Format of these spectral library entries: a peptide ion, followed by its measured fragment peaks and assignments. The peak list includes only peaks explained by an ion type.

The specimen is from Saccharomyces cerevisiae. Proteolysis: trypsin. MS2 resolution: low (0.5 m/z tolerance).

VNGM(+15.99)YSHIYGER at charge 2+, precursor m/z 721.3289
361.22 56 y3
401.18 11 b4-17
418.21 28 b4
512.78 28 y8^2
524.29 100 y4
553.28 27 a5
586.30 18 y9^2
614.82 55 y10^2
637.37 17 y5
640.34 33 a6
671.83 66 y11^2
712.37 25 precursor-18^2
861.46 29 y7
918.46 24 b8
1024.52 12 y8
Posterior probability: 0.99

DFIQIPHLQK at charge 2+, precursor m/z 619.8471
235.15 15 a2
263.14 16 b2
311.73 2 y5^2
348.25 4 a3
376.23 4 b3
388.29 5 y3
476.30 7 a4
488.84 10 y8^2
504.28 22 b4
505.29 8 b4 iso1
507.35 3 y4-18
525.35 10 y4
526.35 3 y4 iso1
604.39 5 y5-18
622.41 100 y5
623.41 50 y5 iso1
735.49 19 y6
846.52 5 y7-17
851.48 5 b7
863.55 29 y7
864.56 13 y7 iso1
936.56 3 a8
964.57 3 b8
976.64 18 y8
Posterior probability: 0.99

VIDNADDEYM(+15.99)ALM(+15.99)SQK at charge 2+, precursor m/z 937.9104
491.26 36 y4-18
509.28 100 y4
513.31 66 b5
611.33 27 b6-17
622.35 25 y5
628.34 27 b6
681.83 27 y11^2
717.34 32 y12^2
743.29 27 b7
831.87 80 y14^2
855.39 28 b8-17
928.95 90 precursor-18^2
1003.50 63 y8
1035.48 32 b9
Posterior probability: 0.99

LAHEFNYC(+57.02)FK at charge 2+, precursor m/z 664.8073
304.15 8 b3-18
322.23 20 b3
451.27 20 b4
454.26 8 y3
572.79 100 y8^2
600.30 7 y4-17
608.31 19 y9^2
617.33 6 y4
655.83 16 precursor-18^2
712.38 9 b6
731.36 6 y5
878.43 7 y6
1007.48 17 y7
1008.48 9 y7 iso1
1017.57 10 b8-18
Posterior probability: 0.99

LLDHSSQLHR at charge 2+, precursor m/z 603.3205
312.22 22 y2
432.77 100 y7^2
451.31 29 a4
490.28 80 y8^2
536.28 8 y4-17
546.82 94 y9^2
553.31 9 y4
566.33 25 b5
594.32 44 precursor-18^2
640.39 89 y5
641.39 8 y5 iso1
710.41 11 y6-17
727.42 100 y6
728.43 34 y6 iso1
764.40 8 b7-17
847.45 11 y7-17
864.48 20 y7
894.50 9 b8
979.50 30 y8
980.53 9 y8 iso1
Posterior probability: 0.99